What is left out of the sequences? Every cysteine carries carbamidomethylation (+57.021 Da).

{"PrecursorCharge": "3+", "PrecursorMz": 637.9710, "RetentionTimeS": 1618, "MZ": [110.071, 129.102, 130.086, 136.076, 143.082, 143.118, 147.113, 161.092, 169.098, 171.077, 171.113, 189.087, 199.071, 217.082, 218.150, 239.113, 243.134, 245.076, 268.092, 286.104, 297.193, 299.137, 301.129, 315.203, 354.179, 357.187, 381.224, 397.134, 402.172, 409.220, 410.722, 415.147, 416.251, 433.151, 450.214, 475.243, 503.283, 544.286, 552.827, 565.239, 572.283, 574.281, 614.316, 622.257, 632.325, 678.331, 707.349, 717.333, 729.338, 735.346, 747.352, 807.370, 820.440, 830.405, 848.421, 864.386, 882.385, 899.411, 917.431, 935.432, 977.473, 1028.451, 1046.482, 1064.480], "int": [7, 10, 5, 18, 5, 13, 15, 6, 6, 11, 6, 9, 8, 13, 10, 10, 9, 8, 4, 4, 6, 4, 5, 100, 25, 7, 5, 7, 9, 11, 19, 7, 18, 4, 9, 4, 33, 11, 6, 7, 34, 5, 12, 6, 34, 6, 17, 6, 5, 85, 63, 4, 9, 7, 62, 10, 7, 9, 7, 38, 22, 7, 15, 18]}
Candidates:
  GITHYYIESTDESTPAK | 0.99
Calculated mass: 1910.8898 Da
Intensity explained: 72%
Precursor neutral mass: 1910.891 Da
Residues the ladder does not order: G1-I2, T3-H4, S9-T10
Assigned peaks:
mz,ion
110.071,imm. H
129.102,y1-H2O
130.086,y1-NH3
136.076,imm. Y
143.118,a2
147.113,y1
161.092,int ST-CO
169.098,int PA
171.077,int ST-H2O
171.113,b2
189.087,int ST
199.071,int ES-H2O
217.082,int ES
218.150,y2
239.113,int TH
243.134,int IE
245.076,int DE
297.193,y3-H2O
301.129,int HY
315.203,y3
381.224,a4
409.220,b4
416.251,y4
503.283,y5
544.286,a5
565.239,int THYY
572.283,b5
614.316,y6-H2O
632.325,y6
707.349,a6
717.333,b6-H2O
729.338,y7-H2O
735.346,b6
747.352,y7
935.432,y9
977.473,b8
1064.480,y10

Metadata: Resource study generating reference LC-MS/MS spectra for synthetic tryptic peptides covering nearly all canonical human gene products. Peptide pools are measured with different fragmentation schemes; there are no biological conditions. Conditions of this sample: run type: standard. Tandem mass spectra were obtained by HCD. The peptides are synthetic standards.